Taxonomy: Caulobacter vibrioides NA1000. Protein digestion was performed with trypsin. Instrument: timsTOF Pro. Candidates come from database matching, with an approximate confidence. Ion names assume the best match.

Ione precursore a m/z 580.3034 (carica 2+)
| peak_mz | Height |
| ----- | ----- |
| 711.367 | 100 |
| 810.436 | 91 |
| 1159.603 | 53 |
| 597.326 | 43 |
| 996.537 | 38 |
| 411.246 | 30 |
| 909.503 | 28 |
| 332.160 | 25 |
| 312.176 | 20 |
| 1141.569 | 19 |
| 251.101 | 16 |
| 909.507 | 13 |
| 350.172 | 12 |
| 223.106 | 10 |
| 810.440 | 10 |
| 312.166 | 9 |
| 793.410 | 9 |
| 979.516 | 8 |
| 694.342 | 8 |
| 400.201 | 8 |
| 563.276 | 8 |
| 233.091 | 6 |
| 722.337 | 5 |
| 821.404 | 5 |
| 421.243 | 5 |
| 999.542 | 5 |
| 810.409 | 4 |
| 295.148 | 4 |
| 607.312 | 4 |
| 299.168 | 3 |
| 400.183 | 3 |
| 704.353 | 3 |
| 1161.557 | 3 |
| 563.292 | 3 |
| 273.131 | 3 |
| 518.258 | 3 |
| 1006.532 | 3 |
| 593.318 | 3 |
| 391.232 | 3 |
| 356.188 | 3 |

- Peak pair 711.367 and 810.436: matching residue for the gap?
  The step is 99.069; valine (V) has residue mass 99.068 and matches it.

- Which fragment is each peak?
  312.176: y2 +HR
411.246: y3 +V
597.326: y4 +W
299.168: y4++
711.367: y5 +N
356.188: y5++
810.436: y6 +V
909.507: y7 +V
996.537: y8 +S
251.101: b2 +YS
350.172: b3 +V
563.276: b5 +VN
295.148: y2-NH3
694.342: y5-NH3
793.410: y6-NH3
979.516: y8-NH3
233.091: b2-H2O
332.160: b3-H2O
223.106: a2
1159.603: precursor

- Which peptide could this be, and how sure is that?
  1) YSVVNWVHR [confident, 99%]

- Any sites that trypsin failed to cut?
  It has none.

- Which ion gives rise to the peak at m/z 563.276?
  The annotation at m/z 563.276 is b5, which stands for the first 5 residues (YSVVN), charge 1+.